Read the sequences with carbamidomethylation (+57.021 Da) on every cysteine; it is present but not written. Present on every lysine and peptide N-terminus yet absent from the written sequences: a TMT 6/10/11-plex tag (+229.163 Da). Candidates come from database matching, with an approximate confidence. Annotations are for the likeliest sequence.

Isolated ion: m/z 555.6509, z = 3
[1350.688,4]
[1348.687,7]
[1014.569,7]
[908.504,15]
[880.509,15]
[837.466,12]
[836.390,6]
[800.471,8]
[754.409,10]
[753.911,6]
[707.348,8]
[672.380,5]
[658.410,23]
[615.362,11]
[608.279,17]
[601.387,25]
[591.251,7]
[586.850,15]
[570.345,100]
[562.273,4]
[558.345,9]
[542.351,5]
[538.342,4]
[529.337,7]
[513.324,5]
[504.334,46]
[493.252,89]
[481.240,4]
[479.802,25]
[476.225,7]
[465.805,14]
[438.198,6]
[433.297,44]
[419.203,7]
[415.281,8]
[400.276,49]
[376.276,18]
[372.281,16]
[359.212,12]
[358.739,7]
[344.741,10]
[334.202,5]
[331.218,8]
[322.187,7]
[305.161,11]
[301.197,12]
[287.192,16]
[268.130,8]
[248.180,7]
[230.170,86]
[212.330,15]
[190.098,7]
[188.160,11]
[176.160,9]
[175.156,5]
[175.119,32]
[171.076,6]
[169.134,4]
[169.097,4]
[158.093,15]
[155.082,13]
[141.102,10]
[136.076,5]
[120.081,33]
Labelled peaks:
m/z 493.252: y4
m/z 230.170: intact tag
m/z 120.081: immonium F
m/z 175.119: y1
m/z 479.802: b4 2+
m/z 608.279: y5
m/z 158.093: y1-NH3
m/z 586.850: b6 2+
m/z 359.212: b1
m/z 305.161: y2-NH3
m/z 615.362: b7 2+
m/z 331.218: a1
m/z 707.348: y6
m/z 415.281: b3 2+
m/z 419.203: y3-NH3
m/z 529.337: b5 2+
m/z 591.251: y5-NH3
m/z 476.225: y4-NH3
m/z 322.187: y2
m/z 358.739: b2 2+
m/z 836.390: y7
m/z 672.380: b8 2+
Ranking:
  EKIEVN(+0.98)GNFR - secure, 99%
Molecular formula: C68[13C]8H123N17[15N]2O22 | Backbone bonds with an ion: 9 of 9 | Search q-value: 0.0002 | From protein: Novel member of the major urinary protein (Mup) gene family (CU041261.1-001, B0V388) | Position in protein: 48-57 | Precursor neutral mass: 1663.931 Da

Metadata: Sample: Mus musculus. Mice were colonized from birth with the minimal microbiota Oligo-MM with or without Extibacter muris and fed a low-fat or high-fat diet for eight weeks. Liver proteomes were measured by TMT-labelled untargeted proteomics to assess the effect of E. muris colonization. Proteins were cut into peptides with trypsin. Run on Q Exactive HF.